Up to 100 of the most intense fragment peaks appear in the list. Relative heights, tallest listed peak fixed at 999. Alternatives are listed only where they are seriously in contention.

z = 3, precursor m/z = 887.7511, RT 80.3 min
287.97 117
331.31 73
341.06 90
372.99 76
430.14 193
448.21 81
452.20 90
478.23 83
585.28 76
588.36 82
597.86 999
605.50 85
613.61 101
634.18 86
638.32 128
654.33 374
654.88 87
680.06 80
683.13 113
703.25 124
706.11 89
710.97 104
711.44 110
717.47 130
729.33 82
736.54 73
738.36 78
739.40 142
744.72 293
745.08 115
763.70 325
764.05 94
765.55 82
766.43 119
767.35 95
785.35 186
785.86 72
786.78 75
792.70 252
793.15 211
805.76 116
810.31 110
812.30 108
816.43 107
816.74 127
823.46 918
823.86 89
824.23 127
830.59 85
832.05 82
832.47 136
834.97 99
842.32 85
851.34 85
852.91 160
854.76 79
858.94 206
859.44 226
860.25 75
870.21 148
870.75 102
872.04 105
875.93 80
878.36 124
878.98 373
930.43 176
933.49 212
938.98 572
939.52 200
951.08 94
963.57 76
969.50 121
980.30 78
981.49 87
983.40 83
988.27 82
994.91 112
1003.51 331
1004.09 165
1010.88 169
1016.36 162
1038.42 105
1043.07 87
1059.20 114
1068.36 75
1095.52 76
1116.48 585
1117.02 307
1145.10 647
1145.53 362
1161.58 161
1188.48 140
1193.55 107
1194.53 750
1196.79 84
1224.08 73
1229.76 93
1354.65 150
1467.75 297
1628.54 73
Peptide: VDASGPEEC[Carbamidomethyl]APAGLLPGAHDTAEQLR (confidence 99%)
Mods: carbamidomethylation on C9
Formula: C111H177N33O41S
Calculated mass: 2660.2500 Da
Error: -7.0 ppm
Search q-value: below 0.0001
Observed mass: 2660.231 Da
Residues whose order the peaks leave open: P11-A12, P16-A18, T21-R26
Assignments: 717.47 (y_6); 832.47 (y_7); 969.50 (y_8); 1194.53 (y_11); 597.86 (y_11²⁺); 654.33 (y_12²⁺); 710.97 (y_13²⁺); 739.40 (y_14²⁺); 823.46 (y_16²⁺); 859.44 (y_17²⁺); 938.98 (y_18²⁺); 1003.51 (y_19²⁺); 1068.36 (y_20²⁺); 1116.48 (y_21²⁺); 1145.10 (y_22²⁺); 763.70 (y_22³⁺); 1188.48 (y_23²⁺); 1224.08 (y_24²⁺); 854.76 (y_25³⁺); 372.99 (b_4); 430.14 (b_5); 785.35 (b_8); 1016.36 (b_10); 1354.65 (b_14); 1467.75 (b_15); 638.32 (b_7-H2O); 1095.52 (b_11-H2O); 1059.20 (b_22²⁺ or y_20-H2O²⁺)

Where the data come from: Sample: Prymnesium parvum. Sample details: strain: 12B1; material: lyophilized cell pellet; extract: tryptic peptides (urea/SDS lysate). Digestion was done with trypsin. The spectra come from Orbitrap Fusion, and fragmentation was by CID. MS2 resolution: low (0.5 m/z tolerance).